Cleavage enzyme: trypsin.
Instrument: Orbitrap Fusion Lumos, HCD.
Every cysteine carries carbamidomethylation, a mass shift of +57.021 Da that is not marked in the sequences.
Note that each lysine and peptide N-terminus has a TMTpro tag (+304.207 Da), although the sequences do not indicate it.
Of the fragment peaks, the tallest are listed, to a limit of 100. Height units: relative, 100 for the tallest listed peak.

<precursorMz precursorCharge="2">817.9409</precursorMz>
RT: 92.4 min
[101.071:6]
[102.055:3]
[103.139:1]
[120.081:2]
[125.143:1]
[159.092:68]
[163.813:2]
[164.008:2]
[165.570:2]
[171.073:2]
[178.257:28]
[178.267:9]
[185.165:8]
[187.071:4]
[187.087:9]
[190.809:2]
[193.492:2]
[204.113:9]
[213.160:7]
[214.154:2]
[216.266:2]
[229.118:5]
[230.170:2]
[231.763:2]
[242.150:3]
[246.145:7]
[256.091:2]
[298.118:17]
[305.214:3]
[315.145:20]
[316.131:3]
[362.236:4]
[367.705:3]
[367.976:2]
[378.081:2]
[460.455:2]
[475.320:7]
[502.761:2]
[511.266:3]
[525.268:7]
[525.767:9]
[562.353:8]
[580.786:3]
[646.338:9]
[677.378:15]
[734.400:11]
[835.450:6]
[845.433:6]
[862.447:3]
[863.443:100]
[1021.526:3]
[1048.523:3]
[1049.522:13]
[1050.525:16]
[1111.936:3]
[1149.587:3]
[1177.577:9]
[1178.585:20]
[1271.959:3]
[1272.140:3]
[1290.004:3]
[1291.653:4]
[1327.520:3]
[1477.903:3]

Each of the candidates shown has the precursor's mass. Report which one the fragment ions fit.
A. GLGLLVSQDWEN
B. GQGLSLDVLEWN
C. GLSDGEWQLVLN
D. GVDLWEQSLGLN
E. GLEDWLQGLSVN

Answer: C
Counting the matched b and y ions gives 2 for A, 1 for B, 9 for C, 2 for D and 2 for E.

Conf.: 0.99
Annotated peaks: 101.071 (Imm-Q) | 102.055 (Imm-E) | 159.092 (Imm-W) | 185.165 (int(LV-28)) | 187.071 (int(GE)) | 213.160 (int(LV)) | 214.154 (int(QL-28)) | 229.118 (y2-17) | 242.150 (int(QL)) | 246.145 (y2) | 298.118 (int(EW-18)) | 305.214 (tag ion) | 315.145 (int(WQ)) | 316.131 (int(EW)) | 362.236 (b1) | 475.320 (b2) | 562.353 (b3) | 677.378 (b4) | 734.400 (b5) | 835.450 (a6) | 845.433 (b6-18) | 863.443 (b6) | 1021.526 (a7) | 1049.522 (b7) | 1050.525 (b7 M+1) | 1149.587 (a8) | 1177.577 (b8)